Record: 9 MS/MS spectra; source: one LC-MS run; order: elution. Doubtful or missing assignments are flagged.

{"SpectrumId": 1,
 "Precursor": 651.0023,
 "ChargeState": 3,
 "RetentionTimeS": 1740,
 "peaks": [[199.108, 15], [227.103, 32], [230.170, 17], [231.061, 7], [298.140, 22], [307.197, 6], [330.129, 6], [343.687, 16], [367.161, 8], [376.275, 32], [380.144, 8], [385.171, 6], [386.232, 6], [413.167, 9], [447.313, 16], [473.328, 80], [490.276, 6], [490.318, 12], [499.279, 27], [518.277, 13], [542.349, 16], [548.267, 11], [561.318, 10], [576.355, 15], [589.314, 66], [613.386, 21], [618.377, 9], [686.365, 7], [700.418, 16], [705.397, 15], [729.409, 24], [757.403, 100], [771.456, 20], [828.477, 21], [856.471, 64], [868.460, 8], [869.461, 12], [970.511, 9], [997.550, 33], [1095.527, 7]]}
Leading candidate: (+229.16)-GSGSAPAVPEASAS(+79.97)PK(+229.16), probability 98%
Formula: C75[13C]8H138N19[15N]2O30P
Error: -0.7 ppm
Explained intensity: 81%
Cleavages seen: 7 of 15
Protein match: Methyl-CpG-binding protein 2 (MECP2, P51608)
Species: Homo sapiens
Peak annotations: 199.108 is PE-CO internal, 227.103 is PE internal, 230.170 is tag ion, 298.140 is PEA internal, 307.197 is y4-H3PO4^2, 376.275 is y1, 385.171 is PEAS internal, 386.232 is y6-H3PO4^2, 473.328 is y2, 499.279 is y8-H3PO4^2, 518.277 is b4, 542.349 is y3-H3PO4, 548.267 is y8^2, 561.318 is a5, 589.314 is b5, 613.386 is y4-H3PO4, 686.365 is b6, 700.418 is y5-H3PO4, 729.409 is a7, 757.403 is b7, 771.456 is y6-H3PO4, 828.477 is a8, 856.471 is b8, 997.550 is y8-H3PO4, 1095.527 is y8

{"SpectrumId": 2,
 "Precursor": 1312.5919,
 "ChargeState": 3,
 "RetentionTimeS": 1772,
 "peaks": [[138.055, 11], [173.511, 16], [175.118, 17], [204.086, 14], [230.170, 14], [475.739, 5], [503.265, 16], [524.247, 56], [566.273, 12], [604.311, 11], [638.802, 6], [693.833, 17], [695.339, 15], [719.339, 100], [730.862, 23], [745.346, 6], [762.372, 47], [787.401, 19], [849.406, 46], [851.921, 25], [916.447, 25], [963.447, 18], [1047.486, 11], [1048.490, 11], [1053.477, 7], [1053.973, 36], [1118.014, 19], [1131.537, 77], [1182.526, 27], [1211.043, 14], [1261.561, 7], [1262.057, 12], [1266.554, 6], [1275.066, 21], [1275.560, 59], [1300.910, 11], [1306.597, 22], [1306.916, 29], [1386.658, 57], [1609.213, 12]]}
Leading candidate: (+229.16)-GSETDGRDQTIALEEC(+57.02)N(+0.98)QEGEPGTPANSPSSTSQR, probability 90%; or (+229.16)-GSETDGRDQTIALEEC(+57.02)NQ(+0.98)EGEPGTPANSPSSTSQR, probability 10%
Formula: C153[13C]4H252N47[15N]O68S
Error: -0.6 ppm
Explained intensity: 89%
Cleavages seen: 20 of 34
Protein match: Immunoglobulin superfamily member 1 (IGSF1, Q8N6C5)
Species: Homo sapiens
Peak annotations for the first candidate: 175.118 is y1, 230.170 is tag ion, 503.265 is b3, 524.247 is b8^2, 566.273 is y11^2, 604.311 is b4, 638.802 is b10^2, 693.833 is y14^2, 695.339 is b11^2, 719.339 is b5, 730.862 is b12^2, 745.346 is y7-NH3, 762.372 is y7, 787.401 is b13^2, 849.406 is y8, 851.921 is b14^2, 916.447 is b15^2, 963.447 is y9, 1047.486 is b8, 1048.490 is b8 13C, 1053.973 is b17^2, 1118.014 is b18^2, 1131.537 is y11, 1182.526 is b19^2, 1211.043 is b20^2, 1266.554 is b21-H2O^2, 1275.560 is b21^2, 1306.597 is precursor-H2O^3, 1306.916 is precursor-NH3^3, 1386.658 is y14, 1609.213 is y30^2

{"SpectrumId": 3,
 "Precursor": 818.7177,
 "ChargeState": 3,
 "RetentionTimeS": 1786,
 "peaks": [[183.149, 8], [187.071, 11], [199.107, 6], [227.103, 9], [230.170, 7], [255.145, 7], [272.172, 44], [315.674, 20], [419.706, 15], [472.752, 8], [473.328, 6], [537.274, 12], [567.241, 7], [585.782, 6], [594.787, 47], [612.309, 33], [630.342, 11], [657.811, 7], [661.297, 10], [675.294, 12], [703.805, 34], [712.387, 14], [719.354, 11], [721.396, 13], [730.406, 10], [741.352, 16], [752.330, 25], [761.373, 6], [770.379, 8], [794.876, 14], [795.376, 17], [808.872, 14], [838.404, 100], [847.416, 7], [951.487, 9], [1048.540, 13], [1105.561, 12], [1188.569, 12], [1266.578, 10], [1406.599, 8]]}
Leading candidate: (+229.16)-REDVSAGEDC(+57.02)GPLPEGGPEPR as its M+1 isotope, probability 90%
Formula: C98[13C]4H162N29[15N]O38S
Explained intensity: 65%
Cleavages seen: 11 of 20
Protein match: Pro-opiomelanocortin (POMC, P01189)
Species: Homo sapiens
Peak annotations: 187.071 is GE internal, 199.107 is PE-CO internal, 227.103 is PE internal, 230.170 is tag ion, 255.145 is y2-NH3, 272.172 is y2, 315.674 is b3^2, 419.706 is y8^2, 472.752 is b7^2, 537.274 is b8^2, 567.241 is PEGGPE internal, 585.782 is b9-H2O^2, 594.787 is b9^2, 612.309 is y6, 630.342 is b3, 712.387 is b4-NH3, 741.352 is y7, 838.404 is y8, 951.487 is y9, 1048.540 is y10, 1105.561 is y11, 1188.569 is b9

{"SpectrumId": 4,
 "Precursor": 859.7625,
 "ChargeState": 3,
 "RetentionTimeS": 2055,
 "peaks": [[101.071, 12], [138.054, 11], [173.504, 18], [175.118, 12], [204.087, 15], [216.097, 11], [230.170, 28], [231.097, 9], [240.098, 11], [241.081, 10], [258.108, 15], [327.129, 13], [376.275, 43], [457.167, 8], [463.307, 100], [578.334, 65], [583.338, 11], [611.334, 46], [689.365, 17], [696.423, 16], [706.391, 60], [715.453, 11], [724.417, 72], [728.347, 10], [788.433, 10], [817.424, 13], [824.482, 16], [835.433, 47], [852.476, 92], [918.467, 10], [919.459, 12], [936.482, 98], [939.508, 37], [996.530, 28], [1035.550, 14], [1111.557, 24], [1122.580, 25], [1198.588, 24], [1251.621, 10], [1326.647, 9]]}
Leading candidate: (+229.16)-VDNALQSGN(-17.03)SQESVTEQDSK(+229.16), probability 75%
Peak annotations: 101.071 is imm Q, 216.097 is QS internal, 230.170 is tag ion, 231.097 is TE internal, 240.098 is QE-H2O internal, 258.108 is QE internal, 376.275 is y1, 463.307 is y2, 578.334 is y3, 611.334 is b4-H2O, 689.365 is y4-NH3, 706.391 is y4, 724.417 is b5-H2O, 817.424 is y5-H2O, 835.433 is y5, 852.476 is b6-H2O, 918.467 is y6-H2O, 919.459 is y6-NH3, 936.482 is y6, 939.508 is b7-H2O, 996.530 is b8-H2O, 1035.550 is y7, 1111.557 is b9, 1122.580 is y8, 1198.588 is b10, 1251.621 is y9, 1326.647 is b11

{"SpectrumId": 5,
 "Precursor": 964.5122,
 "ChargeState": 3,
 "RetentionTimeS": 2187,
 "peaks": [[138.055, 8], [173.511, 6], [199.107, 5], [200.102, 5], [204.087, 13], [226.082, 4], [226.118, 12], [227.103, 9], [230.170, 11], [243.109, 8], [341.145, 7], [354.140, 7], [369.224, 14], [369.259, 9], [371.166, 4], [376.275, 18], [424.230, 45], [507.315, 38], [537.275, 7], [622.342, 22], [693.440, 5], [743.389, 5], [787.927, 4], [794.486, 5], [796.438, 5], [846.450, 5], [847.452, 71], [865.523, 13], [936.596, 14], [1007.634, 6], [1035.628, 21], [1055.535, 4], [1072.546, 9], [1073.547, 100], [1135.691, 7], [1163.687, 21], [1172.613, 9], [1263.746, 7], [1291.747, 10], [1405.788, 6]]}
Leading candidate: VLRPQVTAVAQQNQGEVPEPQDMK(+229.16), probability 99%
Formula: C121[13C]4H208N35[15N]O40S
Error: -0.9 ppm
Explained intensity: 84%
Cleavages seen: 14 of 23
Protein match: Cytoplasmic dynein 1 heavy chain 1 (DYNC1H1, Q14204)
Species: Homo sapiens
Peak annotations: 199.107 is PE-CO internal, 200.102 is AQ internal, 226.118 is PQ internal, 227.103 is PE internal, 230.170 is tag ion, 243.109 is QN internal, 341.145 is PQD internal, 369.259 is b3, 371.166 is QQN internal, 376.275 is y1, 424.230 is y5^2, 507.315 is y2, 537.275 is y7^2, 622.342 is y3, 693.440 is b6, 794.486 is b7, 847.452 is y5, 865.523 is b8, 1007.634 is a10, 1035.628 is b10, 1055.535 is y7-H2O, 1073.547 is y7, 1135.691 is a11, 1163.687 is b11, 1172.613 is y8, 1263.746 is a12, 1291.747 is b12, 1405.788 is b13

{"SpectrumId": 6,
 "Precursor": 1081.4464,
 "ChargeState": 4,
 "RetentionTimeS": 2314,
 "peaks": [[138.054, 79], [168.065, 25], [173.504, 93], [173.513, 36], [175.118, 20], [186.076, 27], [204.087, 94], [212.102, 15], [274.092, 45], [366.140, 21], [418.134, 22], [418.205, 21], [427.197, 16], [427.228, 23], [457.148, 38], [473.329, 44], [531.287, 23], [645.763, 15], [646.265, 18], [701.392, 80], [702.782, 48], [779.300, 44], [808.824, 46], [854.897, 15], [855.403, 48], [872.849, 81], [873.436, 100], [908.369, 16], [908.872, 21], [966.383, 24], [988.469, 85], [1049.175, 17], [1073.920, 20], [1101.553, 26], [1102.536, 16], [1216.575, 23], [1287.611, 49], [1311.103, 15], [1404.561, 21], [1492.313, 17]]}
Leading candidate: (+229.16)-C(+57.02)DNC(+57.02)PYNHNPDQADTDNNGEGDAC(+57.02)AADIDGDGILNER as its M+1 isotope, probability 80%; or (+229.16)-C(+57.02)DNC(+57.02)PYNHNPDQADTDNN(+0.98)GEGDAC(+57.02)AADIDGDGILNER, probability 5%
Protein match: Thrombospondin-1 (THBS1, P07996)
Species: Homo sapiens
Peak annotations for the first candidate: 175.118 is y1, 212.102 is NP internal, 418.205 is y3, 531.287 is y4, 645.763 is b8^2, 646.265 is b8^2 13C, 701.392 is y6, 702.782 is b9^2, 779.300 is b4, 808.824 is b11^2, 872.849 is b12^2, 873.436 is y8, 908.369 is b13^2, 908.872 is b13^2 13C, 988.469 is y9, 1073.920 is b16^2, 1101.553 is y10, 1216.575 is y11, 1287.611 is y12, 1404.561 is b9

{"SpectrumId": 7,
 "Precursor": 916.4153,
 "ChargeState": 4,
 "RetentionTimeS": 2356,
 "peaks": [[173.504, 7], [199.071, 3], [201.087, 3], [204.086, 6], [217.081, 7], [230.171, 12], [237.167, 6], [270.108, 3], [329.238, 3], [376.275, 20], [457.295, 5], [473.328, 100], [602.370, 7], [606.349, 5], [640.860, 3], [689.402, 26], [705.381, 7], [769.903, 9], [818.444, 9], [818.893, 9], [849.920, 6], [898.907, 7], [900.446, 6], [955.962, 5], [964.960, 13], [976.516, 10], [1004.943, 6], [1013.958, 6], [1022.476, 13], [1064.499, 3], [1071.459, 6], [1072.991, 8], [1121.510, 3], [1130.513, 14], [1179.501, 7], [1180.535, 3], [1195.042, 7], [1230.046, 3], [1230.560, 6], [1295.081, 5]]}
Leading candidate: (+229.16)-VQILERNES(+79.97)EEC(+57.02)TEDTDQAEGTESEPK(+229.16) as its M+1 isotope, probability 60%; or (+229.16)-VQILERNES(+79.97)EEC(+57.02)TEDTDQ(+0.98)AEGTESEPK(+229.16), probability 40%
Protein match: Zinc finger and BTB domain-containing protein 20 (ZBTB20, Q9HC78)
Species: Homo sapiens
Peak annotations for the first candidate: 199.071 is DT-H2O internal, 201.087 is AE internal, 217.081 is DT internal, 230.171 is tag ion, 237.167 is y2^2, 329.238 is b1, 376.275 is y1, 457.295 is b2, 473.328 is y2, 602.370 is y3, 606.349 is b8^2, 640.860 is b9-H3PO4^2, 689.402 is y4, 705.381 is b10-H3PO4^2, 769.903 is b11-H3PO4^2, 818.444 is y5, 818.893 is b11^2, 849.920 is b12-H3PO4^2, 898.907 is b12^2, 900.446 is b13-H3PO4^2, 964.960 is b14-H3PO4^2, 976.516 is y7, 1004.943 is b14-H2O^2, 1013.958 is b14^2, 1022.476 is b15-H3PO4^2, 1071.459 is b15^2, 1072.991 is b16-H3PO4^2, 1130.513 is b17-H3PO4^2, 1179.501 is b17^2

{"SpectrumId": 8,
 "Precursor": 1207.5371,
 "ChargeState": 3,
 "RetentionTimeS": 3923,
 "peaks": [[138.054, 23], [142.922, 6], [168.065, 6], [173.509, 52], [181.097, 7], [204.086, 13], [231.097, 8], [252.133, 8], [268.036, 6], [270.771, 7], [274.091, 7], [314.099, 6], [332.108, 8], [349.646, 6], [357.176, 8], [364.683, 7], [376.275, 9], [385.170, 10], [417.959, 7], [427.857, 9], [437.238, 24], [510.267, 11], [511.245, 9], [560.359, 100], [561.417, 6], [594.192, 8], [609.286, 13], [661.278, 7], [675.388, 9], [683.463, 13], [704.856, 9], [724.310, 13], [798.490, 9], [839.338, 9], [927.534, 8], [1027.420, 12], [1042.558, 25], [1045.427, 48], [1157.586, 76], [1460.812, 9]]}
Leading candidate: (+229.16)-LGLGIDEDDPTADDTSAAVTEEMPPLEGDDDTS, probability 60%
Peak annotations: 314.099 is DDT-H2O internal, 332.108 is DDT internal, 385.170 is DPTA internal, 437.238 is PPLE internal, 609.286 is PPLEGD internal, 683.463 is b5, 798.490 is b6, 927.534 is b7, 1027.420 is y10-H2O, 1042.558 is b8, 1045.427 is y10, 1157.586 is b9

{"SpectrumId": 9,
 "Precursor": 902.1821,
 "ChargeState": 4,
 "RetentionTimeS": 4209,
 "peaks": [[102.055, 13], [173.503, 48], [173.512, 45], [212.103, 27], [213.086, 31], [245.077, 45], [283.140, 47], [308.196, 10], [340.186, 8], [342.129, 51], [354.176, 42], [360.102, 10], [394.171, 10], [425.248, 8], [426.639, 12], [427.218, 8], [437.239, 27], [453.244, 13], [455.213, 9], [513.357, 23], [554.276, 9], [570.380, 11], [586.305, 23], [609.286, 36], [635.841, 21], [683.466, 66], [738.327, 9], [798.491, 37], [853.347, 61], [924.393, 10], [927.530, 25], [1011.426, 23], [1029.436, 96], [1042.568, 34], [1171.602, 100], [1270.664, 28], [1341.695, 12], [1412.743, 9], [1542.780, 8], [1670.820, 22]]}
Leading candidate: (+229.16)-LGLGIDEDEVAAEEPNAAVPDEIPPLEGDEDAS, probability 90%
Formula: C151[13C]4H242N35[15N]O62
Error: -0.1 ppm
Explained intensity: 76%
Cleavages seen: 12 of 32
Protein match: Heat shock protein HSP 90-beta (HSP90AB1, P08238)
Species: Homo sapiens
Peak annotations: 102.055 is imm E, 212.103 is PN internal, 213.086 is PD internal, 245.077 is DE internal, 283.140 is PNA internal, 308.196 is IPP internal, 340.186 is EIP internal, 342.129 is PDE internal, 354.176 is PNAA internal, 360.102 is DED internal, 437.239 is EIPP internal, 453.244 is PNAAV internal, 455.213 is PDEI internal, 513.357 is b3, 570.380 is b4, 609.286 is PPLEGD internal, 683.466 is b5, 798.491 is b6, 927.530 is b7, 1011.426 is y10-H2O, 1029.436 is y10, 1042.568 is b8, 1171.602 is b9, 1270.664 is b10, 1341.695 is b11, 1412.743 is b12, 1670.820 is b14

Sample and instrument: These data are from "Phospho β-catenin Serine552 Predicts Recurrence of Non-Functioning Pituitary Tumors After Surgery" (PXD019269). Sample source (organism): Homo sapiens. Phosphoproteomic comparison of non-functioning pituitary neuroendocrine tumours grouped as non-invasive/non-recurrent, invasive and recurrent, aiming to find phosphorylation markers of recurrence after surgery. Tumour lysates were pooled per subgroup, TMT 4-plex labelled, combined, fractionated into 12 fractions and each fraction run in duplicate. Sample details: material: pituitary tumour tissue; clinical group: non-functioning pituitary tumour; extract: TiO2 phosphopeptide enrichment; tmt channels: non-invasive/non-recurrent (126), invasive (127, 129), recurrent (130); fraction: bRPLC fraction 10. The protease here was trypsin. Instrument used: LTQ Orbitrap. Fragmentation used: HCD.